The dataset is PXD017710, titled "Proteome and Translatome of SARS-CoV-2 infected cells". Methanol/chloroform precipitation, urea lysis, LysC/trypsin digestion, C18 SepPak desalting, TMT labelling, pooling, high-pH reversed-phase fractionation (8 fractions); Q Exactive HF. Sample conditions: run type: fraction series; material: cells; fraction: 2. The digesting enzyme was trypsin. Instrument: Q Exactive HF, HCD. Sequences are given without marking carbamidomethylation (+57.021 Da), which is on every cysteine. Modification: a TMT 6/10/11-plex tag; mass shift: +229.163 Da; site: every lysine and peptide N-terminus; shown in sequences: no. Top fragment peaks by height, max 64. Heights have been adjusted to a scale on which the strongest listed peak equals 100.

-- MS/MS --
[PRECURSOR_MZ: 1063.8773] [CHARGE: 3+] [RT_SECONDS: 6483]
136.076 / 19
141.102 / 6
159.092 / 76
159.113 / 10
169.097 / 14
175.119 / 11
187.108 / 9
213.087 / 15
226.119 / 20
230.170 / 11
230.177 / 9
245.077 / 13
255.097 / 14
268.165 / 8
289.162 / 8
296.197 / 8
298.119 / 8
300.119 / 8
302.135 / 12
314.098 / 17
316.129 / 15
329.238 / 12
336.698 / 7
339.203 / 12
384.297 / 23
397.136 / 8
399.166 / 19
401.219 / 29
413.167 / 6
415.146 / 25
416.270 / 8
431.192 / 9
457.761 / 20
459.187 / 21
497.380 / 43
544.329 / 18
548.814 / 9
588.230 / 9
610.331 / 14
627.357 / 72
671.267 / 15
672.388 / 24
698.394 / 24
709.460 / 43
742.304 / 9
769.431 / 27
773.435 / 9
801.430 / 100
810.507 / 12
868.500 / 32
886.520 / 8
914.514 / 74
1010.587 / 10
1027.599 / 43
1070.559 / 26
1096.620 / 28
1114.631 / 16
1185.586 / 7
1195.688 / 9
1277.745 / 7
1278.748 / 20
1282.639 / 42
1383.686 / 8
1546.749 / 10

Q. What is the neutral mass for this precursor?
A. Result 3188.610 Da; calc: (m/z − 1.00728) × 3.

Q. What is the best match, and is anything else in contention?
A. {"VSQQELLSVDESVYTPDSDVAAPQINR": "very strong"}

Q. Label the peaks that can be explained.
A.
136.076	immonium Y
141.102	internal-AP-CO
159.113	internal-SV-CO
169.097	internal-AP
175.119	y1
187.108	internal-SV
213.087	internal-PD
226.119	internal-PQ
230.170	tag ion
245.077	internal-DE
289.162	y2
300.119	internal-PDS
302.135	internal-SVD
329.238	b1
339.203	internal-PQI
415.146	internal-PDSD
416.270	b2
544.329	b3
610.331	y5-NH3
627.357	y5
672.388	b4
698.394	y6
769.431	y7
773.435	a5
801.430	b5
868.500	y8
886.520	a6
914.514	b6
1027.599	b7
1070.559	y10
1096.620	b8-H2O
1114.631	b8
1185.586	y11
1195.688	b9-H2O
1282.639	y12
1383.686	y13
1546.749	y14

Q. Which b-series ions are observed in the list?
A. b1, b2, b3, b4, b5, b6, b7 and b8.

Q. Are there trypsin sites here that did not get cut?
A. It has none.